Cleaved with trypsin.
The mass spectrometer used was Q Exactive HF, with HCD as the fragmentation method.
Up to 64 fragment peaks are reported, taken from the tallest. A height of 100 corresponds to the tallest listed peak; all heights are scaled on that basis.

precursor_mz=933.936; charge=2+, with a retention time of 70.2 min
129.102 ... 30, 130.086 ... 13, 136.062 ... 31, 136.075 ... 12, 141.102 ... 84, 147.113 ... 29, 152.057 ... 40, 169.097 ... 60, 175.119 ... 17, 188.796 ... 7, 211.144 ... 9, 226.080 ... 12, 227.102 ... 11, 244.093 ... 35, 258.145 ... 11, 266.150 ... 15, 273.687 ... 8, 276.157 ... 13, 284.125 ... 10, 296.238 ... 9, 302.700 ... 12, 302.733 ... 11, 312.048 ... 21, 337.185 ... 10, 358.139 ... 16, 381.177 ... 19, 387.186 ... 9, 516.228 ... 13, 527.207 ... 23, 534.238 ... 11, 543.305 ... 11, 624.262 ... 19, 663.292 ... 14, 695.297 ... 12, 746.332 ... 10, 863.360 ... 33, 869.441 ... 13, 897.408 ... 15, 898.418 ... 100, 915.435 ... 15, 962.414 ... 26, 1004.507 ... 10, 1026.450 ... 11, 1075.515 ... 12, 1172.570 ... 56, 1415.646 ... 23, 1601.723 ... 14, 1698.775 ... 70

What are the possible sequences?
1. APPADNEPIVAEEEEEK	99%

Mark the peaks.
129.10,y1-H2O
130.09,y1-NH3
141.10,a2
147.11,y1
169.10,b2
211.14,int PI
226.08,int NE-H2O
227.10,int EP
244.09,int NE
258.15,y2-H2O
266.15,b3
276.16,y2
284.13,int PAD
337.19,b4
381.18,int PPAD
387.19,y3-H2O
516.23,y4-H2O
527.21,int PADNE
534.24,y4
624.26,int PPADNE
663.29,y5
695.30,b7
863.36,y7
898.42,y16++
1004.51,b10
1075.52,y9
1172.57,y10
1415.65,y12
1601.72,y14
1698.78,y15

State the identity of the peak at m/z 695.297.
The ion b7 accounts for m/z 695.297: the first 7 residues (APPADNE), charge 1+.

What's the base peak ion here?
m/z 898.418 is y16++: the last 16 residues (PPADNEPIVAEEEEEK), charge 2+.